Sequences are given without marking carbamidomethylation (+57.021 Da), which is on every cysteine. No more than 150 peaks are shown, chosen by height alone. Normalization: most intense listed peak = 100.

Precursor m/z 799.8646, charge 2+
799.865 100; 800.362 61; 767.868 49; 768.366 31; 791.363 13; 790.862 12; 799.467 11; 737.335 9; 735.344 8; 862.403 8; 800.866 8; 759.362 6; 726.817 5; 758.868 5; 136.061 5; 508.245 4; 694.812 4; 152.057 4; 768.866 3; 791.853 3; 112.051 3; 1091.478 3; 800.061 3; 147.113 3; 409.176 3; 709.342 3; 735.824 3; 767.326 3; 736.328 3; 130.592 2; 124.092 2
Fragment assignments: 147.113 -> y1, 409.176 -> y3, 508.245 -> y4, 862.403 -> y7, 735.344 -> y12++, 737.335 -> b6, 1091.478 -> b9, 726.817 -> b12++, 709.342 -> a6, 767.868 -> precursor-CH4SO++, 790.862 -> precursor-H2O++, 791.363 -> precursor-NH3++, 799.865 -> precursor++, 768.366 -> precursor-CH4SO++ 13C, 768.866 -> precursor-CH4SO++ 13C2, 800.362 -> precursor++ 13C, 800.866 -> precursor++ 13C2
Interpretation: ENREHAPQEVM(+15.99)DK (prob. 90%)
Chemical formula: C64H103N21O25S; Monoisotopic mass: 1597.7155 Da; Bonds covered: 5 of 12; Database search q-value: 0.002; Measured neutral mass: 1597.715 Da

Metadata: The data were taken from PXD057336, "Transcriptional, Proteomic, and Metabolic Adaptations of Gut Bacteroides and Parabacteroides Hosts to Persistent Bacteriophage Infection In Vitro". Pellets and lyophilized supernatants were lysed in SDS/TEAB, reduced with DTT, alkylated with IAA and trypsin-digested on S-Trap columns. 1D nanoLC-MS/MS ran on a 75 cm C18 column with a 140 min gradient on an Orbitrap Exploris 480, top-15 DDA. Protease: trypsin. Precursors were fragmented using HCD; instrument: Orbitrap Exploris 480.